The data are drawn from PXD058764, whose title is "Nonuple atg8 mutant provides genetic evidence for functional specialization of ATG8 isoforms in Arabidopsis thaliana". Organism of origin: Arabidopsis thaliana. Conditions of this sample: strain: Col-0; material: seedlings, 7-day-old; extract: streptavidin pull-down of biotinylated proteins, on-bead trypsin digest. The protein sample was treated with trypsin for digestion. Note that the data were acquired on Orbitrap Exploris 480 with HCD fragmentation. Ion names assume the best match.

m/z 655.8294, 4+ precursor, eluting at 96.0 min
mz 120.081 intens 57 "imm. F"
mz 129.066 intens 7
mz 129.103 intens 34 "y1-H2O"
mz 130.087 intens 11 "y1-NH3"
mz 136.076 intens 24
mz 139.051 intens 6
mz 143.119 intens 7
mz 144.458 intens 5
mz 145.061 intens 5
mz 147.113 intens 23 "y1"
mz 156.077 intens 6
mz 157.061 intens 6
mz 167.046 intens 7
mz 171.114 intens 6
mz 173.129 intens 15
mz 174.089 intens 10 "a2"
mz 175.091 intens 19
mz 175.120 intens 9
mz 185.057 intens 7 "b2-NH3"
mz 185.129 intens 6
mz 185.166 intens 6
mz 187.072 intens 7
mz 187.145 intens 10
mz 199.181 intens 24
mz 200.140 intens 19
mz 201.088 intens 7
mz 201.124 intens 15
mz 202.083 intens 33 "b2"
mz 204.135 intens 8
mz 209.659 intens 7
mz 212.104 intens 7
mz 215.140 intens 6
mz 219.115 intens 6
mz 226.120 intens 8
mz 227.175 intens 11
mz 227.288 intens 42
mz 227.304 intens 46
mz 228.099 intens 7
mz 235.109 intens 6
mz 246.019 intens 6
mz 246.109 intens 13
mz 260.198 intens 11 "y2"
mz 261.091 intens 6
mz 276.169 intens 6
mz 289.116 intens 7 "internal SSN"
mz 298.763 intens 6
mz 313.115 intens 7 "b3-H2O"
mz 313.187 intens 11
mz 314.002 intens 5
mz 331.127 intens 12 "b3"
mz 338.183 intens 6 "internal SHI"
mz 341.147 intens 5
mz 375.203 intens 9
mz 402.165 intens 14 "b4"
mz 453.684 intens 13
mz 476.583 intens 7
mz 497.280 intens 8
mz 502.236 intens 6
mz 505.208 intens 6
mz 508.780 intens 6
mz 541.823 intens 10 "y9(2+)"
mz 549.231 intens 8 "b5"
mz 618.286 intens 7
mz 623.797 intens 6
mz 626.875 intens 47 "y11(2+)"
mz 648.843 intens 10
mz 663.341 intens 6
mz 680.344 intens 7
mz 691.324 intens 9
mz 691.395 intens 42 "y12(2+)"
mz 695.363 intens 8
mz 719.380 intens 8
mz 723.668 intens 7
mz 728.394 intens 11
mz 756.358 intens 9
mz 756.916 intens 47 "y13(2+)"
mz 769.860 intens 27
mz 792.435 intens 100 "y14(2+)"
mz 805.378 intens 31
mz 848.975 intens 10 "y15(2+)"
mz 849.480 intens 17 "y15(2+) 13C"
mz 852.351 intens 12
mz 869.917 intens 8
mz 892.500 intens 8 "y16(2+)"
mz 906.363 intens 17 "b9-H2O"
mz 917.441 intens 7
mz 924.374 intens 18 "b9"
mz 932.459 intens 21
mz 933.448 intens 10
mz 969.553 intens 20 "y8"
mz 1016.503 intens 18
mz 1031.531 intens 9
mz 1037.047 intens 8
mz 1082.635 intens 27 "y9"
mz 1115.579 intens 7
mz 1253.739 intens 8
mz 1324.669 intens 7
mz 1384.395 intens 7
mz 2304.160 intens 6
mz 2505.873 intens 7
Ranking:
1) NSEAFSSNSIAMEGILSELRSHIK	99%
Modified residues: none
Chemical formula: C111H182N32O39S
Precursor mass error: -3.0 ppm
Intensity explained: 44%
Cleavages seen: 14 of 23
Precursor neutral mass: 2619.288 Da
Order not fixed by the main ion series: N1-S2, S6-N8, G14-I15, S17-H22